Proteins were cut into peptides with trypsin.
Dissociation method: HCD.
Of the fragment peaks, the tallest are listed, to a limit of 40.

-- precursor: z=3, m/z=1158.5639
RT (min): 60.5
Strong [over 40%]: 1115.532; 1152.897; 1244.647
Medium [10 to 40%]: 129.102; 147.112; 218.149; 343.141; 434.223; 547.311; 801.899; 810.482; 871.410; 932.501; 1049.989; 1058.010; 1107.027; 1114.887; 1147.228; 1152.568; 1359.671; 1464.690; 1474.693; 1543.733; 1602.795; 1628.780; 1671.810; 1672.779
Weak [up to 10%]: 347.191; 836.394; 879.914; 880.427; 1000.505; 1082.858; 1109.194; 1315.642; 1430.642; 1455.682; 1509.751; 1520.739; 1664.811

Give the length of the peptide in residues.
The peptide has 31 residues.

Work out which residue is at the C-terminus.
The residue is lysine (K).

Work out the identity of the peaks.
ion	m/z
y1-H2O	129.102
y1	147.112
y2	218.149
b3	343.141
y3	347.191
y4	434.223
y5	547.311
y15^2	801.899
b14^2	836.394
b15-NH3^2	871.410
b15^2	879.914
y9	932.501
b17^2	1000.505
b18^2	1058.010
b19-NH3^2	1107.027
y30^3	1114.887
b19^2	1115.532
parent-H2O^3	1152.568
parent-NH3^3	1152.897
y12	1244.647
y13	1359.671
b12	1430.642
b26-NH3^2	1455.682
y14	1474.693
y27^2	1509.751
b27^2	1520.739
b13	1543.733
y15	1602.795
b29^2	1628.780

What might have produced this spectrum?
MPNLNEEQRNGFIQSLKDDPSQSANLLSEAK
Reliability: 99%